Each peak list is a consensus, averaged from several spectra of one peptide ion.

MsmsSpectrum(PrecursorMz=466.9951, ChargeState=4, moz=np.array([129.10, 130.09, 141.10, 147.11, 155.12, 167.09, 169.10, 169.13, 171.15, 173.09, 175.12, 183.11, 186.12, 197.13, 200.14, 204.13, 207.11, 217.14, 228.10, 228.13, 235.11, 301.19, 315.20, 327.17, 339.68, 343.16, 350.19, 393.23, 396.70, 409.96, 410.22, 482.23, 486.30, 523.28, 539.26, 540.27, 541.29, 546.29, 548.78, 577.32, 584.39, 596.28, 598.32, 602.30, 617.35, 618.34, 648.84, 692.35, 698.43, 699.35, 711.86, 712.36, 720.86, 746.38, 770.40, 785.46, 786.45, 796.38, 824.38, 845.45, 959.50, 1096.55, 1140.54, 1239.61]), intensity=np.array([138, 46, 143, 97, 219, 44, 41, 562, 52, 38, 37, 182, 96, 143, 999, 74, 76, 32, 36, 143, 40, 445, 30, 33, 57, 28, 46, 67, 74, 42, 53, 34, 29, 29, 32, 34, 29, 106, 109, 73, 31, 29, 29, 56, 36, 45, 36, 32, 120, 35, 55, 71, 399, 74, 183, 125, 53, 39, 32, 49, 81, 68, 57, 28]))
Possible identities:
  N(deam)IPVGSTVHNVEMKPGKG	almost certain
PTMs: deamidation on N1; Molecular formula: C80H133N23O26S; Calculated monoisotopic mass: 1863.9513 Da; Matched intensity: 26%; Taxon: Escherichia coli
Ion assignments: 204.13: y2, 486.30: y5, 617.35: y6, 746.38: y7, 845.45: y8, 959.50: y9, 1096.55: y10, 548.78: y10 2+, 598.32: y11 2+, 648.84: y12 2+, 692.35: y13 2+, 720.86: y14 2+, 770.40: y15 2+, 546.29: y16 3+, 409.96: y16 4+, 186.12: y2-H2O, 711.86: y14-H2O 2+, 712.36: y14-NH3 2+, 343.16: internal-NVE, 541.29: internal-PVGSTV, 410.22: y16 4+ 13C

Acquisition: The origin of the sample is Escherichia coli. Method used for fragmentation: HCD.